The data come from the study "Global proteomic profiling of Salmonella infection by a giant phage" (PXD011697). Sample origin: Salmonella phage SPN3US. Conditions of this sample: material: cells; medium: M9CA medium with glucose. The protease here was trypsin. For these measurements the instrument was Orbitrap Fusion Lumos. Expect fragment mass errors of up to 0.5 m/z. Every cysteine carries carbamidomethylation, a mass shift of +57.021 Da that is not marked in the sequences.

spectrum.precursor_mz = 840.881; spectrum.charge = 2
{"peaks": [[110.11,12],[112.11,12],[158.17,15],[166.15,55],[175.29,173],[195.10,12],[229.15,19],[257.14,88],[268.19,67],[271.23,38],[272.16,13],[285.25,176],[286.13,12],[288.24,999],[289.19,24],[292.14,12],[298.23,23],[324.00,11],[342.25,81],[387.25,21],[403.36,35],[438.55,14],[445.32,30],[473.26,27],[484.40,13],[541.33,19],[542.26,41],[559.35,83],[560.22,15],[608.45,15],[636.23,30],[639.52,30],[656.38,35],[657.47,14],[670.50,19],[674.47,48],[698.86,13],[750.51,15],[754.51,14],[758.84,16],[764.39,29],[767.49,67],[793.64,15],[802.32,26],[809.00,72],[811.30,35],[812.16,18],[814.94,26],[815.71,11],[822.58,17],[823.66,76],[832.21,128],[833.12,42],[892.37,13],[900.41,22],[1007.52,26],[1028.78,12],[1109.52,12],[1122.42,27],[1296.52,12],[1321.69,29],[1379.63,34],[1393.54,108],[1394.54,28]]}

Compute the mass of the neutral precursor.
Using (m/z − 1.00728) × 2, the mass is 1679.747 Da.

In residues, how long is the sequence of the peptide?
Length: 13 residues.

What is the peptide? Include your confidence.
{"FHGMYQQDDRDIR": "firm, 99%"}

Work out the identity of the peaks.
175.29,y(1)
288.24,y(2)
403.36,y(3)
559.35,y(4)
674.47,y(5)
767.49,y(12)++
285.25,b(2)
342.25,b(3)
473.26,b(4)
636.23,b(5)
764.39,b(6)
1007.52,b(8)
1122.42,b(9)
1393.54,b(11)
271.23,y(2)-NH3
656.38,y(5)-H2O
900.41,y(7)-NH3
1321.69,y(10)-H2O
1379.63,y(11)-NH3
268.19,b(2)-NH3
257.14,a(2)
445.32,a(4)
832.21,prec-H2O++
110.11,immonium H
560.22,y(4) iso1
1394.54,b(11) iso1

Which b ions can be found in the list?
b2, b3, b4, b5, b6, b8, b9 and b11.